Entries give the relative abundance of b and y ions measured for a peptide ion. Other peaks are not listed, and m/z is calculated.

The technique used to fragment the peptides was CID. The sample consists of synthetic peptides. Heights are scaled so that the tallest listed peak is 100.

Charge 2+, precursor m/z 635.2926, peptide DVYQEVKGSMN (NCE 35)
215.1026 : 4 (b2),
264.1013 : 13 (y2),
351.1333 : 1 (y3),
378.1660 : 10 (b3),
408.1548 : 21 (y4),
431.7189 : 2 (b7^2),
446.7133 : 4 (y8^2),
503.7456 : 7 (b9^2),
506.2245 : 8 (b4),
528.2449 : 100 (y9^2),
536.2497 : 50 (y5),
569.2659 : 7 (b10^2),
577.7792 : 10 (y10^2),
734.3356 : 55 (b6),
764.3607 : 42 (y7),
862.4305 : 16 (b7),
892.4193 : 24 (y8),
919.4520 : 4 (b8),
1006.4840 : 31 (b9),
1055.4827 : 13 (y9),
1137.5245 : 46 (b10)

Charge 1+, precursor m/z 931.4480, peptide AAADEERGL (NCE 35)
345.2245 : 13 (y3),
458.1881 : 2 (b5),
474.2671 : 37 (y4),
587.2308 : 4 (b6),
603.3097 : 100 (y5),
718.3366 : 9 (y6),
743.3318 : 47 (b7),
789.3737 : 6 (y7),
800.3533 : 10 (b8),
860.4108 : 2 (y8)

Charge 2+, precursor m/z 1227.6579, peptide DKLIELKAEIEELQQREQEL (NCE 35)
357.2133 : 2 (b3),
470.2973 : 5 (b4),
599.3399 : 9 (b5),
674.3468 : 15 (y5),
712.4240 : 19 (b6),
802.4053 : 16 (y6),
840.5189 : 15 (b7),
871.9496 : 1 (y14^2),
911.5560 : 15 (b8),
928.4916 : 3 (y15^2),
930.4639 : 33 (y7),
969.0388 : 16 (b16^2),
993.0129 : 5 (y16^2),
1033.5601 : 21 (b17^2),
1040.5986 : 26 (b9),
1043.5480 : 34 (y8),
1049.5549 : 10 (y17^2),
1097.5894 : 39 (b18^2),
1106.0970 : 10 (y18^2),
1153.6827 : 45 (b10),
1162.1106 : 90 (b19^2),
1170.1445 : 59 (y19^2),
1172.5906 : 44 (y9),
1282.7253 : 19 (b11),
1301.6332 : 51 (y10),
1411.7679 : 18 (b12),
1414.7173 : 45 (y11),
1524.8519 : 22 (b13),
1543.7599 : 46 (y12),
1614.7970 : 100 (y13),
1652.9105 : 14 (b14),
1742.8920 : 37 (y14),
1780.9691 : 9 (b15),
1855.9760 : 23 (y15),
1937.0702 : 2 (b16),
1985.0186 : 13 (y16)

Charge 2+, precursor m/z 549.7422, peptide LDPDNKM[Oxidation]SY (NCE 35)
229.1183 : 4 (b2),
269.1132 : 2 (y2),
435.6867 : 100 (y7^2),
459.2053 : 4 (b8^2),
493.2002 : 2 (y8^2),
658.2865 : 2 (y5),
830.3713 : 2 (b7),
870.3662 : 13 (y7),
917.4033 : 1 (b8)

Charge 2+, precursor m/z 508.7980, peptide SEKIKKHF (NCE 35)
166.0863 : 7 (y1),
217.0819 : 4 (b2),
303.1452 : 78 (y2),
345.1768 : 13 (b3),
400.7607 : 100 (y6^2),
426.2585 : 95 (b7^2),
431.2401 : 22 (y3),
458.2609 : 51 (b4),
465.2820 : 7 (y7^2),
559.3351 : 42 (y4),
586.3559 : 18 (b5),
672.4191 : 42 (y5),
714.4509 : 75 (b6),
800.5141 : 16 (y6),
851.5098 : 5 (b7)

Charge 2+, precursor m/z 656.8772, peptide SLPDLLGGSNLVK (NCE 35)
246.1812 : 1 (y2),
473.3082 : 2 (y4),
508.2928 : 2 (y10^2),
526.2871 : 4 (b5),
556.8192 : 100 (y11^2),
560.3402 : 2 (y5),
617.3617 : 7 (y6),
639.3712 : 12 (b6),
674.3832 : 20 (y7),
696.3926 : 4 (b7),
753.4141 : 1 (b8),
787.4672 : 6 (y8),
840.4462 : 2 (b9),
1067.5731 : 2 (b11),
1112.6310 : 7 (y11),
1166.6416 : 7 (b12)

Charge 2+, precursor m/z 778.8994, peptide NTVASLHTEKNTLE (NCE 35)
315.1663 : 2 (b3),
386.2034 : 1 (b4),
486.2433 : 1 (y8^2),
541.2855 : 5 (b10^2),
586.3195 : 2 (b6),
598.3069 : 3 (b11^2),
604.3301 : 3 (y5),
621.8199 : 3 (y11^2),
648.8307 : 10 (b12^2),
671.3541 : 4 (y12^2),
705.3728 : 43 (b13^2),
721.8779 : 100 (y13^2),
723.3784 : 6 (b7),
733.3727 : 8 (y6),
824.4261 : 4 (b8),
834.4203 : 4 (y7),
953.4687 : 5 (b9),
971.4792 : 7 (y8),
1081.5636 : 3 (b10),
1084.5634 : 2 (y9),
1171.5953 : 3 (y10),
1195.6066 : 2 (b11),
1242.6324 : 3 (y11)

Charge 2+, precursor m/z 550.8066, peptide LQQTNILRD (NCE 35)
242.1499 : 29 (b2),
290.1459 : 25 (y2),
370.2085 : 8 (b3),
403.2299 : 26 (y3),
430.2352 : 5 (y7^2),
471.2562 : 5 (b4),
484.2878 : 67 (b8^2),
494.2645 : 14 (y8^2),
516.3140 : 12 (y4),
585.2991 : 5 (b5),
630.3569 : 12 (y5),
698.3832 : 10 (b6),
731.4046 : 31 (y6),
811.4672 : 13 (b7),
859.4632 : 100 (y7),
987.5218 : 1 (y8)

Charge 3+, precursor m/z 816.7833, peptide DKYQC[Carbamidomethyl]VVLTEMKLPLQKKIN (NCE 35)
244.1292 : 6 (b2),
246.1448 : 2 (y2),
251.6710 : 2 (y4^2),
268.1292 : 2 (b4^2),
315.7003 : 2 (y5^2),
348.1445 : 4 (b5^2),
372.2423 : 6 (y6^2),
374.2398 : 11 (y3),
407.1925 : 9 (b3),
420.7687 : 4 (y7^2),
447.2129 : 4 (b7^2),
477.3108 : 11 (y8^2),
502.3347 : 13 (y4),
503.7549 : 4 (b8^2),
535.2511 : 6 (b4),
541.3582 : 9 (y9^2),
554.2788 : 15 (b9^2),
606.8785 : 13 (y10^2),
618.8001 : 8 (b10^2),
630.3933 : 13 (y5),
671.3998 : 25 (y11^2),
684.3203 : 36 (b11^2),
695.2817 : 19 (b5),
721.9236 : 17 (y12^2),
743.4774 : 23 (y6),
748.3678 : 23 (b12^2),
778.4656 : 100 (y13^2),
794.3502 : 45 (b6),
804.9099 : 96 (b13^2),
827.9999 : 9 (y14^2),
840.5302 : 57 (y7),
853.4362 : 13 (b14^2),
877.5341 : 17 (y15^2),
893.4186 : 21 (b7),
909.9783 : 13 (b15^2),
953.6143 : 25 (y8),
957.5494 : 41 (y16^2),
974.0076 : 19 (b16^2),
1006.5026 : 17 (b8),
1021.5787 : 41 (y17^2),
1038.0551 : 34 (b17^2),
1081.7092 : 19 (y9),
1102.1025 : 23 (b18^2),
1103.1104 : 98 (y18^2),
1107.5503 : 8 (b9),
1158.6445 : 17 (b19^2),
1167.1578 : 2 (y19^2),
1212.7496 : 4 (y10),
1236.5929 : 15 (b10),
1341.7922 : 2 (y11),
1367.6334 : 13 (b11),
1442.8400 : 4 (y12),
1495.7284 : 4 (b12)